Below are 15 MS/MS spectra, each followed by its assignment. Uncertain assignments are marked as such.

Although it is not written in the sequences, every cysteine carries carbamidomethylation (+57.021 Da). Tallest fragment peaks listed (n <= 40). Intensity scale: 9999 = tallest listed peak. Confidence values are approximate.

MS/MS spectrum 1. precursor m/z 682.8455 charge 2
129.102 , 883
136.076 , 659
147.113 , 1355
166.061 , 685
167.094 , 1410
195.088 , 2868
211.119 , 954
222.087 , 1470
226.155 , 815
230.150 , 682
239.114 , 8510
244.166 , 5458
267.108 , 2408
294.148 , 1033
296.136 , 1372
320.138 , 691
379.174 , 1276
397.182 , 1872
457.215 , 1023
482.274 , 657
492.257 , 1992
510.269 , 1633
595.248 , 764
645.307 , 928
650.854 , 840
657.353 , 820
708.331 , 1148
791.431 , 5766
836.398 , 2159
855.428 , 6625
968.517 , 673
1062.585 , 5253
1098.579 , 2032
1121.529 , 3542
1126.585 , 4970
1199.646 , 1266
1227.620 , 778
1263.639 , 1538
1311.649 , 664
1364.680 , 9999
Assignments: y1+ +K at 147.113 | y2+ +P at 244.166 | y7+ at 657.353 | y12+ at 1098.579 | y13+ +E at 1227.620 | b2+ +HE at 267.108 | b6+ at 595.248 | b7+ +L at 708.331 | b9+ +GA at 836.398 | b12+ +IGD at 1121.529 | y1-H2O+ at 129.102 | y2-H2O+ at 226.155 | b3-H2O+ at 320.138 | a2+ at 239.114 | precursor+ at 1364.680
Interpretation: HEAGEALGAIGDPK
How sure: 95%
Not ruled out: none in contention
PTMs: none
From protein: Deoxyhypusine hydroxylase (LOC113492078, A0A7E5VA62)
Probably mixed in: THGTIPLSTYM[Oxidation]K, charge 2, m/z 682.85; its peaks: y2+ at 294.148 | b3+ at 296.136 | b4+ at 397.182 | y3+ at 457.215 | b5+ at 510.269 | y7+ at 855.428 | y8+ at 968.517 | y10+ at 1126.585 | y11+ at 1263.639

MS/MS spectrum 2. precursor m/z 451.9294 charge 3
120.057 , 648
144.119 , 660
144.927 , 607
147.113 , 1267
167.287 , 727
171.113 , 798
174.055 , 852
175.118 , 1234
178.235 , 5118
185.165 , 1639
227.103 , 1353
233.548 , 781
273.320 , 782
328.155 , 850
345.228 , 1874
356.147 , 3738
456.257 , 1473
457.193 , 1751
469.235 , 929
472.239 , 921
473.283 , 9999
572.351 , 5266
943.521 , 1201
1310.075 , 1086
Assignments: y1+ +R at 175.118 | y3+ +GL at 345.228 | y4+ +Q at 473.283 | y5+ +V at 572.351 | y8+ +EEI at 943.521 | y4-NH3+ at 456.257 | a2+ at 185.165 | int GL at 171.113 | int PE at 227.103 | int PEE at 356.147 | int TPEE at 457.193
Interpretation: VLTPEEIVQGLR
How sure: 90%
Not ruled out: none in contention
PTMs: none
From protein: Importin subunit alpha (LOC113498599, A0A7E5W1T4)

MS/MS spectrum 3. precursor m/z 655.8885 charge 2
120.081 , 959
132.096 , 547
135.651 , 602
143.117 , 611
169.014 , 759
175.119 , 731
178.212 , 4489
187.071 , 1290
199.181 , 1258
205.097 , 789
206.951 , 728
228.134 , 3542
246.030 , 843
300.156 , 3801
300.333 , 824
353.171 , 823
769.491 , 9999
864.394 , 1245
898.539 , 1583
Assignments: y1+ +R at 175.119 | y7+ at 769.491 | y8+ +E at 898.539 | b2+ +GE at 187.071 | b3+ +L at 300.156
Interpretation: GELIEPIIATVR
How sure: 45%
Not ruled out: GELLEPIIATVR (45%)
I/L variants: identical fragment masses.

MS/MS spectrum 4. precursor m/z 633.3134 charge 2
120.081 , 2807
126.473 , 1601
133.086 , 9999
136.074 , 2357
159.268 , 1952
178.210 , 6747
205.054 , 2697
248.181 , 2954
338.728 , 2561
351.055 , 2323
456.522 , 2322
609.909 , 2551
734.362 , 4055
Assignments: b6+ at 734.362 | immonium F at 120.081
Interpretation: [Acetyl]-MVNFTVDEIR
How sure: 60%
Not ruled out: anything else (40%)

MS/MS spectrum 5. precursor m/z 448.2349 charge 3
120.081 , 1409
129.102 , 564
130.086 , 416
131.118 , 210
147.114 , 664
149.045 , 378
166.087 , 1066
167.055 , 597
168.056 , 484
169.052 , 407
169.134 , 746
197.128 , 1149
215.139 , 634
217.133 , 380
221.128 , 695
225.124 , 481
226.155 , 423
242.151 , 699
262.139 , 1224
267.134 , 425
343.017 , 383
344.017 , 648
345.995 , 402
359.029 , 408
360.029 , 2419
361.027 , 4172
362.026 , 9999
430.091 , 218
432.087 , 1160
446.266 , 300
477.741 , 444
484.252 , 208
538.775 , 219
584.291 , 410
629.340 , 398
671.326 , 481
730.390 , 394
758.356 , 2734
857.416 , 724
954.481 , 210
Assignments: y5+ at 584.291 | y6+ +S at 671.326 | y7+ +S at 758.356 | y8+ +V at 857.416 | y9+ +P at 954.481 | y9++ at 477.741 | b2+ +LQ at 242.151 | b2-NH3+ at 225.124 | immonium F at 120.081
Interpretation: LQFPVSSGSQHR
How sure: 99%
Not ruled out: none in contention
PTMs: none

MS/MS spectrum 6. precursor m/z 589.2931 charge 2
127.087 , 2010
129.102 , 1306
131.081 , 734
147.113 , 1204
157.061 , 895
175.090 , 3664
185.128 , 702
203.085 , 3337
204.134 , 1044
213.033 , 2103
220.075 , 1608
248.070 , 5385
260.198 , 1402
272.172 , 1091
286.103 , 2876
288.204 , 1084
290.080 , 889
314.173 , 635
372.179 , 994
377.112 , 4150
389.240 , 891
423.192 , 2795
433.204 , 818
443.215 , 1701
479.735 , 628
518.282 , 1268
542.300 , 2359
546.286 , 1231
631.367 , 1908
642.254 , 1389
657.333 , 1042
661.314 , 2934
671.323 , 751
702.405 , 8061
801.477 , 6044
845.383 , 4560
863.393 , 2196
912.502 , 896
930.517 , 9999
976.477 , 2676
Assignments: y1+ +K at 147.113 | y2+ +I at 260.198 | y3+ +E at 389.240 | y4+ +E at 518.282 | y5+ +L at 631.367 | y6+ +A at 702.405 | y7+ +V at 801.477 | y8+ +E at 930.517 | b2+ +SC at 248.070 | b3+ +E at 377.112 | y1-H2O+ at 129.102 | y8-H2O+ at 912.502 | a2+ at 220.075 | int AL at 185.128 | int CE at 290.080 | int ALE at 314.173 | int LEE at 372.179 | int ALEE at 443.215
Interpretation: SCEVALEEIK
How sure: 99%
Not ruled out: none in contention
PTMs: only the fixed ones

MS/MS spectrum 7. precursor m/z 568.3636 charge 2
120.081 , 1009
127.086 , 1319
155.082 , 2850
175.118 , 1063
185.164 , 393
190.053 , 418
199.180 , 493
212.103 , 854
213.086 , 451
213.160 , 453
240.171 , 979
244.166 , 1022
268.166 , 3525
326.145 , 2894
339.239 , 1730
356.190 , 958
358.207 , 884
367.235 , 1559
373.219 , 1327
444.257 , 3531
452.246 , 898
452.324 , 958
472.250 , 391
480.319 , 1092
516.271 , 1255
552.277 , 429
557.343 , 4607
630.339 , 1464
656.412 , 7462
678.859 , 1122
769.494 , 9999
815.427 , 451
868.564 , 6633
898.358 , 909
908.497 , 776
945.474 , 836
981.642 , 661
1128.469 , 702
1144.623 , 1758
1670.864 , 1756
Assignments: y1+ +R at 175.118 | y3+ +PT at 373.219 | y4+ +A at 444.257 | y5+ +L at 557.343 | y6+ +V at 656.412 | y7+ +L at 769.494 | y8+ +V at 868.564 | y9+ +I at 981.642 | b2+ +GP at 155.082 | b3+ +I at 268.166 | b4+ +V at 367.235 | b5+ +L at 480.319 | y3-NH3+ at 356.190 | a2+ at 127.086 | a3+ at 240.171 | a4+ at 339.239 | a5+ at 452.324 | int IV-CO at 185.164 | int IV at 213.160
Interpretation: GPIVLVLAPTR
How sure: 99%
Not ruled out: none in contention
PTMs: none

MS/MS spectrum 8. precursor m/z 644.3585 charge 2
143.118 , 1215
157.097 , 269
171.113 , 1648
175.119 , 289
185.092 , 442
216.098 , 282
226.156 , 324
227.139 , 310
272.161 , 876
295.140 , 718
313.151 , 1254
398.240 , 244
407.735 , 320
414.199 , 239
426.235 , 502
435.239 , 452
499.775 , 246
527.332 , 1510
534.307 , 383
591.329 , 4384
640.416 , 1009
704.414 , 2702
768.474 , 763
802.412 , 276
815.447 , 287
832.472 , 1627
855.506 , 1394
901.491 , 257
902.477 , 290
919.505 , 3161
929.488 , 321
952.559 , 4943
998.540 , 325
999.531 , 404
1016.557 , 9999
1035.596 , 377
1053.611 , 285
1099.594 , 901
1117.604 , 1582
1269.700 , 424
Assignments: y1+ +R at 175.119 | y3+ +M[Oxidation]L at 435.239 | y4+ +V at 534.307 | y5+ +G at 591.329 | y6+ +I at 704.414 | y7+ +Q at 832.472 | y8+ +S at 919.505 | y9+ +P at 1016.557 | y10+ +T at 1117.604 | b2+ +GL at 171.113 | b3+ +T at 272.161 | y5-CH4SO+ at 527.332 | y6-CH4SO+ at 640.416 | y7-CH4SO+ at 768.474 | y7-NH3+ at 815.447 | y8-CH4SO+ at 855.506 | y8-H2O+ at 901.491 | y8-NH3+ at 902.477 | y9-CH4SO+ at 952.559 | y9-H2O+ at 998.540 | y9-NH3+ at 999.531 | y9-H2O++ at 499.775 | y10-CH4SO+ at 1053.611 | y10-H2O+ at 1099.594 | a2+ at 143.118 | int GV at 157.097 | int PS at 185.092 | int SQ at 216.098 | int PSQ-H2O at 295.140 | int PSQ at 313.151 | int QIGV at 398.240 | int TPSQ at 414.199 | int PSQI at 426.235
Interpretation: GLTPSQIGVM[Oxidation]LR
How sure: 99%
Not ruled out: none in contention
PTMs: oxidation on M10
From protein: Small ribosomal subunit protein uS15 (RpS13, Q962R6)

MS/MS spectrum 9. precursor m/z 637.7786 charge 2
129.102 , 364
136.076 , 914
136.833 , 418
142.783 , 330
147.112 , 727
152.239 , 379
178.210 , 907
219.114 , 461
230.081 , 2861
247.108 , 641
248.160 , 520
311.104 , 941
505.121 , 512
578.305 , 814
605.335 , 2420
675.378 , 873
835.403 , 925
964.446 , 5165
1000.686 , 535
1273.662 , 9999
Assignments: y6+ at 675.378 | y7+ +C at 835.403 | y8+ +E at 964.446 | b2+ +YM[Oxidation] at 311.104 | b2-CH4SO+ at 247.108 | immonium Y at 136.076
Interpretation: YM[Oxidation]ECSALTQR
How sure: 90%
Not ruled out: none in contention
PTMs: oxidation on M2
From protein: Ras-related C3 botulinum toxin substrate 1 (LOC118269867, A0A2H1VTX6)

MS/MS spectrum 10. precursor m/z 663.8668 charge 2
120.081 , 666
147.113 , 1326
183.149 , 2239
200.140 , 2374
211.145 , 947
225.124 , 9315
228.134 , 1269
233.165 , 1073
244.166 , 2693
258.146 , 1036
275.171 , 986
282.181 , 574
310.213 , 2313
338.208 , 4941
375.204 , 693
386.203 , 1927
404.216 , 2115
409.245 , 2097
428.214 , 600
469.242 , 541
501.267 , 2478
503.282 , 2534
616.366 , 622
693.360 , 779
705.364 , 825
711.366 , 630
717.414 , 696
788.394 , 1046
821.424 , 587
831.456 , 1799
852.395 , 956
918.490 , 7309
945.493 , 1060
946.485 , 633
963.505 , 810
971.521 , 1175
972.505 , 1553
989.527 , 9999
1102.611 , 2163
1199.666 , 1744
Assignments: y1+ +K at 147.113 | y8+ at 989.527 | y9+ +L at 1102.611 | b2+ +[Gln->pyro-Glu]-QL at 225.124 | b3+ +L at 338.208 | y8-H2O+ at 971.521 | y8-NH3+ at 972.505 | a3+ at 310.213
Interpretation: [Gln->pyro-Glu]-QLLQKLTEENK
How sure: 90%
Not ruled out: none in contention
PTMs: cyclisation to pyroglutamate on the N-terminus
From protein: Protein-lysine N-methyltransferase SMYD4 (LOC113491641, A0A7E5V8A6)

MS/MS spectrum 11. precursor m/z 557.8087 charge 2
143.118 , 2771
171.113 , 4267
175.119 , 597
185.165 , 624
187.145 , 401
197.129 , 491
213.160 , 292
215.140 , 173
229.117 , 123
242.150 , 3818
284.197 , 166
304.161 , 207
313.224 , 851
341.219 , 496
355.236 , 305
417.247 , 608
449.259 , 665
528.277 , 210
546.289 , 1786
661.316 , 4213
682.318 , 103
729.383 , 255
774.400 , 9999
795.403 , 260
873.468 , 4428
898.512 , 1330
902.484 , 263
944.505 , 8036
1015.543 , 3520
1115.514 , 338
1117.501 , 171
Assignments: y1+ +R at 175.119 | y2+ +E at 304.161 | y3+ +L at 417.247 | y4+ +E at 546.289 | y5+ +D at 661.316 | y6+ +L at 774.400 | y7+ +V at 873.468 | y8+ +A at 944.505 | y9+ +A at 1015.543 | b2+ +VA at 171.113 | b3+ +A at 242.150 | b4+ +V at 341.219 | y4-H2O+ at 528.277 | a2+ at 143.118 | a4+ at 313.224 | int VL-CO at 185.165 | int VL at 213.160 | int LD at 229.117 | int AVL at 284.197 | int AAVL at 355.236
Interpretation: VAAVLDELER
How sure: 99%
Not ruled out: none in contention
PTMs: none
From protein: Lipid storage droplets surface-binding protein 2 isoform X1 (LOC113493424, A0A7E5VFY4)

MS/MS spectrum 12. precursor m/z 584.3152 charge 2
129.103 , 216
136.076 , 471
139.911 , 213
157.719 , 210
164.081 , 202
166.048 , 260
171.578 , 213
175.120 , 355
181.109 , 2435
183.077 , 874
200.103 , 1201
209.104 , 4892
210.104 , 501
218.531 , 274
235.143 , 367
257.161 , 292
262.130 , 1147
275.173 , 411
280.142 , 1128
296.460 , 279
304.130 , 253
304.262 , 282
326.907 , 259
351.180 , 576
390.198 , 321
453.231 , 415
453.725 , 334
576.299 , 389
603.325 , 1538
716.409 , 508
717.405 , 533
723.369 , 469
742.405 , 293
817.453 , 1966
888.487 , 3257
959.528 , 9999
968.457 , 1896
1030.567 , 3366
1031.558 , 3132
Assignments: y1+ +R at 175.120 | y6+ at 603.325 | y7+ +L at 716.409 | y8+ +T at 817.453 | y9+ +A at 888.487 | y10+ +A at 959.528 | y11+ +A at 1030.567 | b2+ +HA at 209.104 | b3+ +A at 280.142 | b4+ +A at 351.180 | b3-H2O+ at 262.130 | a2+ at 181.109
Interpretation: HAAATLGSGNLR
How sure: 99%
Not ruled out: none in contention
PTMs: none

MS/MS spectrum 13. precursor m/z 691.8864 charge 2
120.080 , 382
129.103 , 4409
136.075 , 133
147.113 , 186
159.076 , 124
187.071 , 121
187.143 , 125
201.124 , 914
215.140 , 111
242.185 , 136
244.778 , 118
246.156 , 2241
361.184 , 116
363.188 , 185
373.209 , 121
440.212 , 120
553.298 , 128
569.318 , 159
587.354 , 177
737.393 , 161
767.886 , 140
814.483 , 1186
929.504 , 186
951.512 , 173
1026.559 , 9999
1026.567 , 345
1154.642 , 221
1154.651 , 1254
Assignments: y2+ +AR at 246.156 | y3+ +D at 361.184 | y5+ +LL at 587.354 | y7+ +NL at 814.483 | y8+ +D at 929.504 | y9+ +P at 1026.559 | y10+ +K at 1154.651 | b10++ at 569.318 | a2+ at 201.124 | int DA-CO at 159.076 | int DA at 187.071 | int IK at 242.185 | int PDNL at 440.212 | int PDNLL at 553.298
Interpretation: DIKPDNLLLDAR
How sure: 99%
Not ruled out: none in contention
PTMs: none

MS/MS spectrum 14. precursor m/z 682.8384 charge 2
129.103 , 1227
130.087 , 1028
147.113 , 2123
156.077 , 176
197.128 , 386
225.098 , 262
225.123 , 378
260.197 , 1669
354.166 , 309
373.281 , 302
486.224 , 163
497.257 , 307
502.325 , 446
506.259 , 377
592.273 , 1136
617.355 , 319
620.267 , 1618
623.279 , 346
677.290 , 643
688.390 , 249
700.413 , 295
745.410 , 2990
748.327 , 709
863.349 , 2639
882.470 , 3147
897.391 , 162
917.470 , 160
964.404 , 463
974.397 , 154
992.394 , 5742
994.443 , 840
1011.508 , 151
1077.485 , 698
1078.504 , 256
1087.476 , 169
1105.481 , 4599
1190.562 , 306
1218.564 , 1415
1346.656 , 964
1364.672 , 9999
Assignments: y1+ +K at 147.113 | y2+ +L at 260.197 | y3+ +L at 373.281 | y4+ +E at 502.325 | y5+ +D at 617.355 | y6+ +A at 688.390 | y7+ +G at 745.410 | y8+ +H at 882.470 | y9+ +E at 1011.508 | y9++ at 506.259 | b2+ +[Gln->pyro-Glu]-QL at 225.123 | b3+ +E at 354.166 | b5+ +EH at 620.267 | b6+ +G at 677.290 | b7+ +A at 748.327 | b8+ +D at 863.349 | b9+ +E at 992.394 | b10+ +L at 1105.481 | b11+ +L at 1218.564 | y1-H2O+ at 129.103 | y1-NH3+ at 130.087 | y9-H2O++ at 497.257 | b10-H2O+ at 1087.476 | a2+ at 197.128 | a5+ at 592.273 | a9+ at 964.404 | a10+ at 1077.485 | a11+ at 1190.562 | precursor+ at 1364.672
Interpretation: [Gln->pyro-Glu]-QLEEHGADELLK
How sure: 99%
Not ruled out: none in contention
PTMs: cyclisation to pyroglutamate on the N-terminus

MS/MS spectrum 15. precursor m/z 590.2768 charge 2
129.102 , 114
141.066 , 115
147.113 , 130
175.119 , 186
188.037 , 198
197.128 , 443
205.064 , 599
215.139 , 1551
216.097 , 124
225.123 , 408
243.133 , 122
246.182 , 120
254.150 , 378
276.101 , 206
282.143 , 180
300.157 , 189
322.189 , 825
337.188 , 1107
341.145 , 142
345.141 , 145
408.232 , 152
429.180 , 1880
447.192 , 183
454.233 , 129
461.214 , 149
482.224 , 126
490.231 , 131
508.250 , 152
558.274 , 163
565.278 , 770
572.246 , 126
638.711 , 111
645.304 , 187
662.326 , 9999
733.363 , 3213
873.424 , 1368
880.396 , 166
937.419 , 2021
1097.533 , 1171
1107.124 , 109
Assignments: y1+ +R at 175.119 | y2+ +F at 322.189 | y4+ +GE at 508.250 | y5+ +G at 565.278 | y6+ +P at 662.326 | y7+ +A at 733.363 | y8+ +M[Oxidation] at 880.396 | y9+ +G at 937.419 | b2+ +EL at 243.133 | b3+ +G at 300.157 | b4+ +M[Oxidation] at 447.192 | y6-NH3+ at 645.304 | y9-CH4SO+ at 873.424 | b2-H2O+ at 225.123 | b3-H2O+ at 282.143 | b4-H2O+ at 429.180 | b5-CH4SO+ at 454.233 | a2+ at 215.139 | precursor-CH4SO++ at 558.274 | int GM[Oxidation] at 205.064 | int GM[Oxidation]A at 276.101 | int PGGE at 341.145
Interpretation: ELGM[Oxidation]APGGEFR
How sure: 99%
Not ruled out: none in contention
PTMs: oxidation on M4

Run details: Species listed for the study: Spodoptera frugiperda and Trichoplusia ni. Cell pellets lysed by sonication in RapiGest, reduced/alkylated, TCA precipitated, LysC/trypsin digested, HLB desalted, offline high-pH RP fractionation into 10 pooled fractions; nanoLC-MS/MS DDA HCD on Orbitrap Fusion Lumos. Cleaved with trypsin. Multiply charged fragments may be listed at their singly charged m/z, since the data were charge-deconvoluted.